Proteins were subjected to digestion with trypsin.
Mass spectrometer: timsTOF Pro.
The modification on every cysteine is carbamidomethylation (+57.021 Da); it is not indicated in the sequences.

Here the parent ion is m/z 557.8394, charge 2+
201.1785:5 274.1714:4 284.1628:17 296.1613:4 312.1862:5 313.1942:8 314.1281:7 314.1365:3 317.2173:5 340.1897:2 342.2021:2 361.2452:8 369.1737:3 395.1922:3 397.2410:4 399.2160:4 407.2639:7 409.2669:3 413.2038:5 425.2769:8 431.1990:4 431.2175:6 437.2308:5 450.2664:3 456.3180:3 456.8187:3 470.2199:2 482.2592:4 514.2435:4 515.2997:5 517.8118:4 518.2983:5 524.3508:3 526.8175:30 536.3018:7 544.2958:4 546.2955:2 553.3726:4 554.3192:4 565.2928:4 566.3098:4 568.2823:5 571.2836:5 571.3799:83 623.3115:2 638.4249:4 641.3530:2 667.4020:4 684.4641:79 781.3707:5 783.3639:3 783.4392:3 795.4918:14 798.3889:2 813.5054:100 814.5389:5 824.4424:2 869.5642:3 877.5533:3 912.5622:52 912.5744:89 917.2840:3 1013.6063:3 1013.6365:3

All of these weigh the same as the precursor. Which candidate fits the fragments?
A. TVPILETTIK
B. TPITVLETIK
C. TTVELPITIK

C
b and y ions that find a matching peak: 3 for A, 3 for B and 10 for C.

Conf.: 99%
Ion assignments:
* 813.5054 = y_7
* 912.5744 = y_8
* 571.3799 = y_5
* 684.4641 = y_6
* 284.1628 = b_3-H2O
* 795.4918 = y_7-H2O
* 425.2769 = int(LPIT)
* 361.2452 = y_3
* 407.2639 = y_7++
* 431.2175 = b_4
* 413.2038 = b_4-H2O
* 553.3726 = y_5-H2O
* 274.1714 = a_3
* 544.2958 = b_5
* 456.3180 = y_4-H2O
* 1013.6365 = y_9
* 340.1897 = int(ELP)
* 342.2021 = int(VEL)
* 641.3530 = b_6